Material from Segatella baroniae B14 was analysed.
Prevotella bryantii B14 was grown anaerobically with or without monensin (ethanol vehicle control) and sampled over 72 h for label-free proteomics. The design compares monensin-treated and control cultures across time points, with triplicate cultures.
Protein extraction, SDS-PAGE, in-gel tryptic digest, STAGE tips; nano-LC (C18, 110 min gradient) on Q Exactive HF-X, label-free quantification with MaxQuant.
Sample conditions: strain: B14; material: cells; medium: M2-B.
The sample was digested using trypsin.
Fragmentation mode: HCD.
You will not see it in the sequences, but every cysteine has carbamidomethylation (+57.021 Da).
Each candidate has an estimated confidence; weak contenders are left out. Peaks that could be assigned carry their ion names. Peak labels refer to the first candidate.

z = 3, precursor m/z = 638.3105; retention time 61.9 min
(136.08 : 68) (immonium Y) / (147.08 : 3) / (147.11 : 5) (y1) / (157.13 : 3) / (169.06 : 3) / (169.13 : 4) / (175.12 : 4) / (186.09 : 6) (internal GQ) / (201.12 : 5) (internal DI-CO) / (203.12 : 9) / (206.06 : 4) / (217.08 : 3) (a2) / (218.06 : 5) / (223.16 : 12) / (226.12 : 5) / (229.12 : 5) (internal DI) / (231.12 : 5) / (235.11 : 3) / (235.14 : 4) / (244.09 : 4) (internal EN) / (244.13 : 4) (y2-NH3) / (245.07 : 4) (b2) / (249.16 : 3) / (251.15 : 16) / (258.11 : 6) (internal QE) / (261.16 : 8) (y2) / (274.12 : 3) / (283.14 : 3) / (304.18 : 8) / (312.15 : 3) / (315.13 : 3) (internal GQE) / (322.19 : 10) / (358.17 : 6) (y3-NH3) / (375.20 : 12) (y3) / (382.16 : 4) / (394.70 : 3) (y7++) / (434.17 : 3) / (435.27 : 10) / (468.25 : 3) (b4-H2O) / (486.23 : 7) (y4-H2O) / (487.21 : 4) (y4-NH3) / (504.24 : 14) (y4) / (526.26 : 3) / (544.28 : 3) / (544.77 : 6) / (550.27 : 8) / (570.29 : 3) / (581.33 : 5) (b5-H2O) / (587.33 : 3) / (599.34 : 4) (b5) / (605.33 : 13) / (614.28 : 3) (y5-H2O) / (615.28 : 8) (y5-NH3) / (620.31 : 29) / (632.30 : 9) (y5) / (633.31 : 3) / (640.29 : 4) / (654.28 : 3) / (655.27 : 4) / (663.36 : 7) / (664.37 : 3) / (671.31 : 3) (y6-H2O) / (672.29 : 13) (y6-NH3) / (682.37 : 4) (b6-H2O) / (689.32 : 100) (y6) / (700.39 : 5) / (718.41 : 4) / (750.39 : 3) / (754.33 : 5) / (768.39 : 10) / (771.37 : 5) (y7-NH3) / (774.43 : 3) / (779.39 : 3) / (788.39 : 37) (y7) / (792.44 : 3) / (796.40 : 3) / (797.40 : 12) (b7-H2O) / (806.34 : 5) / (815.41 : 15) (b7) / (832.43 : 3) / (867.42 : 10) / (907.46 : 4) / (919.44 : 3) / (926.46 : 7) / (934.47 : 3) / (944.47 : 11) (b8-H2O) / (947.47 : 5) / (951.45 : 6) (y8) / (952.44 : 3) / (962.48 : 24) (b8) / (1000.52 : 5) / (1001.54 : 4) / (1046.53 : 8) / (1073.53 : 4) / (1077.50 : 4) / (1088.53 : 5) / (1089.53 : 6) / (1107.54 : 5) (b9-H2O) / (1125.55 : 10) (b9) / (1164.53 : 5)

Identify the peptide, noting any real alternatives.
1. EDIKLTDFYVGQENNK | probable, 90%

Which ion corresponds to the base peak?
The ion y6 gives the peak at m/z 689.32; it corresponds to the last 6 residues (GQENNK), charge 1+.

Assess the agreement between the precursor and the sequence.
m/z calculated: 638.3144. Resulting error: -6.1 ppm.

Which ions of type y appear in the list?
y1, y2, y3, y4, y5, y6, y7 and y8.